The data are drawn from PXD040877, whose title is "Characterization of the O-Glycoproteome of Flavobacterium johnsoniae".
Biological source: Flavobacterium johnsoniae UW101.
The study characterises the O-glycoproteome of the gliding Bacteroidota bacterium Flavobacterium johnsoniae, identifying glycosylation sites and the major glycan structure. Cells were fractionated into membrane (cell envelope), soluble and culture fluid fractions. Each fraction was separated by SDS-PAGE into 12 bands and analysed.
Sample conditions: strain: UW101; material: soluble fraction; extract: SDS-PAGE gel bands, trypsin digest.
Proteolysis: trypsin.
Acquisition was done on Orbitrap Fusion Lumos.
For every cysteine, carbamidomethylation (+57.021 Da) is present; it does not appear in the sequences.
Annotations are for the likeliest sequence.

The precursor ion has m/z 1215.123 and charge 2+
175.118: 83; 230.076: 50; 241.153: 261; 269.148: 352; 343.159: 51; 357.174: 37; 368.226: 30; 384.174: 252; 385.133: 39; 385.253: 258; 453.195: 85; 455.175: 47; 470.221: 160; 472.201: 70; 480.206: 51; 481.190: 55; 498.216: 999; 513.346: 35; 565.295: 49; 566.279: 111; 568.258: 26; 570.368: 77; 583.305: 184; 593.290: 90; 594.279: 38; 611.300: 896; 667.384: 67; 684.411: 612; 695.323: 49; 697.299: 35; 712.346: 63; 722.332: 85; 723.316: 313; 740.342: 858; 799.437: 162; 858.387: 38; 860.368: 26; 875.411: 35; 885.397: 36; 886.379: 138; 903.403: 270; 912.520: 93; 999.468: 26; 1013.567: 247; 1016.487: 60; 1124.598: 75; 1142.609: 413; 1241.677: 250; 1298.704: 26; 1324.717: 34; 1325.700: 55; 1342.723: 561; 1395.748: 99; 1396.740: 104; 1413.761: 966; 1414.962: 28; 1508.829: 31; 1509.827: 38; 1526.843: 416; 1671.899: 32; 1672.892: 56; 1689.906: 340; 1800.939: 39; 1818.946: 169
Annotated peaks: y1 (175.118), int. DN (230.076), a2 (241.153), b2 (269.148), int. DNL (343.159), int. NLE (357.174), y3-NH3 (368.226), b3 (384.174), y3 (385.253), a4 (470.221), int. EDNL (472.201), b4-H2O (480.206), b4-NH3 (481.190), b4 (498.216), y4 (513.346), y5 (570.368), a5 (583.305), b5-H2O (593.290), b5-NH3 (594.279), b5 (611.300), y6-NH3 (667.384), y6 (684.411), a6 (712.346), b6-H2O (722.332), b6-NH3 (723.316), b6 (740.342), y7 (799.437), a7 (875.411), b7-H2O (885.397), b7-NH3 (886.379), b7 (903.403), y8 (912.520), b8-NH3 (999.468), y9 (1013.567), b8 (1016.487), y10-H2O (1124.598), y10 (1142.609), y11 (1241.677), y12-H2O (1324.717), y12-NH3 (1325.700), y12 (1342.723), y13-H2O (1395.748), y13-NH3 (1396.740), y13 (1413.761), y14-H2O (1508.829), y14-NH3 (1509.827), y14 (1526.843), y15-H2O (1671.899), y15-NH3 (1672.892), y15 (1689.906), y16-H2O (1800.939), y16 (1818.946)
Top hit: (+26.02)-IEDNLEYIATVETIDNGKPIR, 65%; or anything else, 35%